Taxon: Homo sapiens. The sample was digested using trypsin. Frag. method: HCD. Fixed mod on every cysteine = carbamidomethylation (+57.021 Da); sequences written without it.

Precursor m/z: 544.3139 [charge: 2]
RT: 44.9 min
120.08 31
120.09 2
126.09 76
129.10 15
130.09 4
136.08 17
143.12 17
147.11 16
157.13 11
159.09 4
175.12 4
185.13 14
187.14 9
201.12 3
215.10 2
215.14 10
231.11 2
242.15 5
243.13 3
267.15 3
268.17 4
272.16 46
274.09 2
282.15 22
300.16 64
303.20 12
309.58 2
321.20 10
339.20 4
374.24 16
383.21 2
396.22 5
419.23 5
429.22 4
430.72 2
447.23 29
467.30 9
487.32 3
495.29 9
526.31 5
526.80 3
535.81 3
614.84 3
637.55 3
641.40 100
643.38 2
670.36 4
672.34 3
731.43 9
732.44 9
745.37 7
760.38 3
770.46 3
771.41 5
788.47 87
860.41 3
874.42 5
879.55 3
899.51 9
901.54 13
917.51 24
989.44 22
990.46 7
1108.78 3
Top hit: [Acetyl]-KEFPGLAGVK
Probability correct: 0.70
Lower-ranked matches: K[Acetyl]EFPGLAGVK (prob. 0.25)
Source protein: Thioredoxin domain-containing protein 5 (TXNDC5, Q8NBS9)
Fragment annotation (first sequence):
120.08 31 [Imm-F]
120.09 2 [n/a]
126.09 76 [n/a]
129.10 15 [y1-H2O]
130.09 4 [y1-NH3]
136.08 17 [n/a]
143.12 17 [a1]
147.11 16 [y1]
157.13 11 [internal LA-CO]
159.09 4 [n/a]
175.12 4 [n/a]
185.13 14 [internal LA]
187.14 9 [n/a]
201.12 3 [n/a]
215.10 2 [n/a]
215.14 10 [n/a]
231.11 2 [n/a]
242.15 5 [internal GLA]
243.13 3 [n/a]
267.15 3 [n/a]
268.17 4 [internal PGL]
272.16 46 [a2]
274.09 2 [n/a]
282.15 22 [b2-H2O]
300.16 64 [b2]
303.20 12 [y3]
309.58 2 [n/a]
321.20 10 [y7++]
339.20 4 [internal PGLA]
374.24 16 [y4]
383.21 2 [n/a]
396.22 5 [internal PGLAG]
419.23 5 [a3]
429.22 4 [b3-H2O]
430.72 2 [n/a]
447.23 29 [b3]
467.30 9 [n/a]
487.32 3 [n/a]
495.29 9 [internal PGLAGV]
526.31 5 [n/a]
526.80 3 [n/a]
535.81 3 [n/a]
614.84 3 [n/a]
637.55 3 [n/a]
641.40 100 [y7]
643.38 2 [n/a]
670.36 4 [n/a]
672.34 3 [n/a]
731.43 9 [n/a]
732.44 9 [n/a]
745.37 7 [n/a]
760.38 3 [n/a]
770.46 3 [n/a]
771.41 5 [n/a]
788.47 87 [y8]
860.41 3 [n/a]
874.42 5 [n/a]
879.55 3 [n/a]
899.51 9 [n/a]
901.54 13 [n/a]
917.51 24 [y9]
989.44 22 [n/a]
990.46 7 [n/a]
1108.78 3 [n/a]